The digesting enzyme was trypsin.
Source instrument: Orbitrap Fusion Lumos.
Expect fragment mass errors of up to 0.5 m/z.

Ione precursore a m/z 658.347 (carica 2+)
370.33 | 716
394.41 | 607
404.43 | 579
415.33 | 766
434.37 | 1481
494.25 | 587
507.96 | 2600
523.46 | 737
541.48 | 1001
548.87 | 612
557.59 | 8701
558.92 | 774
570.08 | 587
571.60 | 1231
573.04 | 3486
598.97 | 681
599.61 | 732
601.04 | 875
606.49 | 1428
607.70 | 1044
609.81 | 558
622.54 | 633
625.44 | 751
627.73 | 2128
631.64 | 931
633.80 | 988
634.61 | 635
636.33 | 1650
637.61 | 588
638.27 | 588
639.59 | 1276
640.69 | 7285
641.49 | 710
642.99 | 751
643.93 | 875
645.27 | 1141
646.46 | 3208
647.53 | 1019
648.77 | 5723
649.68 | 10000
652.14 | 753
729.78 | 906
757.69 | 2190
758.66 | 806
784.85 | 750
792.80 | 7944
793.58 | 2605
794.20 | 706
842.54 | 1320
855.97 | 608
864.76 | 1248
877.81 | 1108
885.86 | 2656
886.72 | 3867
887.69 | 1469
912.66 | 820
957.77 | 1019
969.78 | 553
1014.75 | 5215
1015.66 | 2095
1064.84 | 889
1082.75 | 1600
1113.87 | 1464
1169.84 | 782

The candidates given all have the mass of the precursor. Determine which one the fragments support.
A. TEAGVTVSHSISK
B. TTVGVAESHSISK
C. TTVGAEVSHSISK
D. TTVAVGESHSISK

C fits best. Number of matched b and y ions: 12 for A, 13 for B, 15 for C and 12 for D.

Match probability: 0.99
Annotated peaks:
- y4, 434.37
- y5, 571.60
- y7, 757.69
- y8, 886.72
- y9, 957.77
- y10, 1014.75
- y10^2, 507.96
- y11, 1113.87
- y11^2, 557.59
- b10, 969.78
- b11, 1082.75
- b12, 1169.84
- b6-H2O, 541.48
- b11-H2O, 1064.84
- prec-H2O^2, 649.68
- y7 isotope, 758.66
- y8 isotope, 887.69
- y10 isotope, 1015.66